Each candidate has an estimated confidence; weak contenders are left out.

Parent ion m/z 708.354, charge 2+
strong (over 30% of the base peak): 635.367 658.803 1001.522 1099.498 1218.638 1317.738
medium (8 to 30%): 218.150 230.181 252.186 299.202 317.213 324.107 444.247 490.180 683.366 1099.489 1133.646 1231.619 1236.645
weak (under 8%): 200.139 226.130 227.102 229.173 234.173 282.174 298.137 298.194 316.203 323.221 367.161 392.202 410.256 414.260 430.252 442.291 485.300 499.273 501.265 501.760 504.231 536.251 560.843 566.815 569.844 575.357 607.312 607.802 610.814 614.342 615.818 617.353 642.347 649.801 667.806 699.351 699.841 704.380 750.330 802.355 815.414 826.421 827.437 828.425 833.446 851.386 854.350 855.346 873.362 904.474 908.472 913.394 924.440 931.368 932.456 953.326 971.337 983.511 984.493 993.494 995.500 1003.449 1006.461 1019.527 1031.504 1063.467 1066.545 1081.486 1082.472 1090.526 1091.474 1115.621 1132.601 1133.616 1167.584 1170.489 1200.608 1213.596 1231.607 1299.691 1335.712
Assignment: SPK(+4.03)PAES(+79.97)PQSATK(+4.03) (confidence 99%)
Calculated mass: 1414.6945 Da | Intensity explained: 56% | Bonds covered: 9 of 12
Peak annotations: [(252.19, "y2"), (323.22, "y3"), (410.26, "y4"), (635.37, "y6"), (802.36, "y7"), (1099.50, "y10"), (1231.62, "y11"), (317.21, "b3"), (414.26, "b4"), (485.30, "b5"), (614.34, "b6"), (1006.46, "b9"), (234.17, "y2-H2O"), (617.35, "y6-H2O"), (704.38, "y7-H3PO4"), (833.45, "y8-H3PO4"), (913.39, "y8-H2O"), (904.47, "y9-H3PO4"), (1001.52, "y10-H3PO4"), (1081.49, "y10-H2O"), (1082.47, "y10-NH3"), (501.27, "y10-H3PO4^2"), (1133.65, "y11-H3PO4"), (1213.60, "y11-H2O"), (607.31, "y11-H2O^2"), (607.80, "y11-NH3^2"), (299.20, "b3-H2O"), (683.37, "b7-H3PO4"), (908.47, "b9-H3PO4"), (995.50, "b10-H3PO4"), (1066.55, "b11-H3PO4"), (1167.58, "b12-H3PO4"), (699.35, "parent-H2O^2"), (699.84, "parent-NH3^2"), (230.18, "internal PK(+4.03)"), (298.14, "internal PAE"), (501.76, "y10-H3PO4^2 13C")]

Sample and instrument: The analysed material came from Homo sapiens. The proteins were cleaved with trypsin. MS used: Q Exactive HF-X. These are deconvoluted peaks, so an ion of higher charge, the precursor included, can appear at its 1+ m/z.